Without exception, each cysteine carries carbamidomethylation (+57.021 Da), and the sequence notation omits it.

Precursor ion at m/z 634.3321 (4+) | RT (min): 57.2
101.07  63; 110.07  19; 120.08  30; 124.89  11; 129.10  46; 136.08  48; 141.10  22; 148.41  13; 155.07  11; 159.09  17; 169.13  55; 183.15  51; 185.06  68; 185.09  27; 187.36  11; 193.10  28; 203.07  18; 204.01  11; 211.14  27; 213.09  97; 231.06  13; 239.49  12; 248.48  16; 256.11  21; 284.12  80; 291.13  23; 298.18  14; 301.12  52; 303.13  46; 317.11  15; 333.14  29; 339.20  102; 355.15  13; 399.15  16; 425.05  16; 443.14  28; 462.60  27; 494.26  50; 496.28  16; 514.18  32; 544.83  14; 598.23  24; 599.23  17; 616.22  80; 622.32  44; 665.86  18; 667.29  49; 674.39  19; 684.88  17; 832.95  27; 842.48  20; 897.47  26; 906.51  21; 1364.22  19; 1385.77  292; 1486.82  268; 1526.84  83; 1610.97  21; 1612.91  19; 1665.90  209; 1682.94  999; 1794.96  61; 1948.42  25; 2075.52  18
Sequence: DDPDAPLQPVTPLQLFEGRRNR (0.90)
Mods: none; Theoretical neutral mass: 2533.3037 Da; Error: -1.7 ppm; Share of listed intensity explained: 69%; Bonds covered: 6 of 21; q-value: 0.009; Neutral mass: 2533.299 Da; Residues the ladder does not order: P3-D4, P6-Q8, P9-V10, P12-R22
Fragment annotation: imm Q 101.07 | imm F 120.08 | int PL-CO 183.15 | int DP-CO 185.09 | a2 203.07 | int PL 211.14 | int DP 213.09 | b2 231.06 | int PDA 284.12 | int PVT 298.18 | int PLQ 339.20 | int DPDA 399.15 | b4 443.14 | y11+++ 462.60 | int PDAPL 494.26 | y12+++ 496.28 | b5 514.18 | int PDAPLQ 622.32 | y17+++ 674.39 | y11-NH3++ 684.88 | y11 1385.77 | y12 1486.82 | y14-NH3 1665.90 | y14 1682.94

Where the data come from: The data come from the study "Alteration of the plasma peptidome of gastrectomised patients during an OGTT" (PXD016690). Derived from Homo sapiens. Experimental condition: material: blood plasma; extract: acetonitrile precipitation and HLB solid-phase extraction (peptides). Prep note: protease digestion skipped. Data were collected on Q Exactive.